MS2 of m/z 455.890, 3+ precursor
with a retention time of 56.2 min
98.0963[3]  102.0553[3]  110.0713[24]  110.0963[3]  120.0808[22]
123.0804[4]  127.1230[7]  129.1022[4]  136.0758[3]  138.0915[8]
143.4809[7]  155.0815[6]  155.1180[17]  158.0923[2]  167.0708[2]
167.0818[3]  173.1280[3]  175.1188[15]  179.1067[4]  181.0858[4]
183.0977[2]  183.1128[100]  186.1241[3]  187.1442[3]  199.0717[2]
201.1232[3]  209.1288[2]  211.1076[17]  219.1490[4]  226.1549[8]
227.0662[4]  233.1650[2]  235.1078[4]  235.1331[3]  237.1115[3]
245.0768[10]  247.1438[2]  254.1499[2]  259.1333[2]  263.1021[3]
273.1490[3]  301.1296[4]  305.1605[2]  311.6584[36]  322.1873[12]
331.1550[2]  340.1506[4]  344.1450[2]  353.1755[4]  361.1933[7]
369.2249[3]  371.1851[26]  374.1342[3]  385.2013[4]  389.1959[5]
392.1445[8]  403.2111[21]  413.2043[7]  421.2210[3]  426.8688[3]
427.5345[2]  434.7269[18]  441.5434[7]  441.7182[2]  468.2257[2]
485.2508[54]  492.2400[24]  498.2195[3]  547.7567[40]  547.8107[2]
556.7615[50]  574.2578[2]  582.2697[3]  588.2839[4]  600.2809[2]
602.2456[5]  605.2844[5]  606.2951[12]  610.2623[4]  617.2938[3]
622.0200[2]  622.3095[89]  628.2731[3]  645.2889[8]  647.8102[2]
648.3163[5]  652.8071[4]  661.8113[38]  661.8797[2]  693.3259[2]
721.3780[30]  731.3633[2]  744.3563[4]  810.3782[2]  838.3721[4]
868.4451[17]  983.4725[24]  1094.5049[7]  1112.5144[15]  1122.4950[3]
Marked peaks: y1+ +R 175.1188, y2+ +F 322.1873, y3+ +Y 485.2508, y4+ +H 622.3095, y4++ 311.6584, y5+ +V 721.3780, y5++ 361.1933, y6+ +F 868.4451, y6++ 434.7269, y7+ +D 983.4725, y7++ 492.2400, y8+ +E 1112.5144, y8++ 556.7615, y9++ +V 606.2951, y10++ +T(-h2o) 647.8102, b2+ +AT(-h2o) 155.0815, b3+ +V 254.1499, b5+ +ED 498.2195, b6+ +F 645.2889, b7+ +V 744.3563, y1-NH3+ 158.0923, y2-NH3+ 305.1605, y3-NH3+ 468.2257, y4-NH3+ 605.2844, y8-H2O+ 1094.5049, y8-H2O++ 547.7567, a3+ 226.1549, a6+ 617.2938, internal T(-h2o)V-CO 155.1180, internal T(-h2o)V 183.1128, internal FV-CO 219.1490, internal ED-H2O 227.0662, internal DF-CO 235.1078, internal ED 245.0768, internal FV 247.1438, internal DF 263.1021, internal HY 301.1296, internal VED 344.1450, internal EDF-H2O 374.1342, internal EDF 392.1445, imm E 102.0553, imm H 110.0713, imm F 120.0808, imm Y 136.0758
Matches:
  AT(-h2o)VEDFVHYFR 90%
Mods: dehydration on T2; Calculated monoisotopic mass: 1364.6513 Da; Backbone bonds with an ion: 10 of 10; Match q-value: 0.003; Source protein: Condensin complex subunit dpy-26 (dpy-26, G5EGE9); Residues: 785-795; Taxon: Caenorhabditis elegans; Neutral mass: 1364.648 Da; Order not fixed by the main ion series: none

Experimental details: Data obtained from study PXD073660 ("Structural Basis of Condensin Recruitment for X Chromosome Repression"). The sample analysed here came from Caenorhabditis elegans. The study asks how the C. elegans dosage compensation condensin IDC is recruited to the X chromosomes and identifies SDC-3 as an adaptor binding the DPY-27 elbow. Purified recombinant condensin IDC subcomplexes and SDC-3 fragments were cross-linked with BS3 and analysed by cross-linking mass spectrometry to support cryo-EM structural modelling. Conditions of this sample: treatment: BS3 cross-linking; dose: 0.5 mM BS3; extract: in-gel trypsin digest of cross-linked bands. Enzymatic digestion was performed using trypsin. Instrument: Orbitrap Ascend.